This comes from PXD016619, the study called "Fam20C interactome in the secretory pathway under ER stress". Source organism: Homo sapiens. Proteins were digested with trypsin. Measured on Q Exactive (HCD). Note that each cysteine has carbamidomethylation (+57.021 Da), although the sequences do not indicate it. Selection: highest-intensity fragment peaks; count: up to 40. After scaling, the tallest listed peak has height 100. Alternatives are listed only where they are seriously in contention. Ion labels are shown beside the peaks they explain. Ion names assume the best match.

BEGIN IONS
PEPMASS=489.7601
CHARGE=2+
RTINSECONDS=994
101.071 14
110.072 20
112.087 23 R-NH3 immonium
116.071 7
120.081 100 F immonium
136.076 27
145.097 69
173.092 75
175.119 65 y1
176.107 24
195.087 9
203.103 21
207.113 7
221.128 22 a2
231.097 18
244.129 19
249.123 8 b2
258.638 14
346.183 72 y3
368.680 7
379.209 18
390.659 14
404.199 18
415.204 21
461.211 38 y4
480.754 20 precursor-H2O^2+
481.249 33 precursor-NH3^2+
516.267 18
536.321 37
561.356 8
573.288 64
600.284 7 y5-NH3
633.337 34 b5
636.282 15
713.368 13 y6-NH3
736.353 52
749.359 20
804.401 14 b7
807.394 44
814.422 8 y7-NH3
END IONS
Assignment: FTLRDGNR
How sure: 0.98
Mods: none; Elemental formula: C41H67N15O13; Monoisotopic mass: 977.5043 Da; Precursor mass error: +1.4 ppm; Bond coverage: 4 of 7; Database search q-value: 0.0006; Source protein: Elongation factor Tu, mitochondrial (TUFM, P49411); Precursor neutral mass: 977.506 Da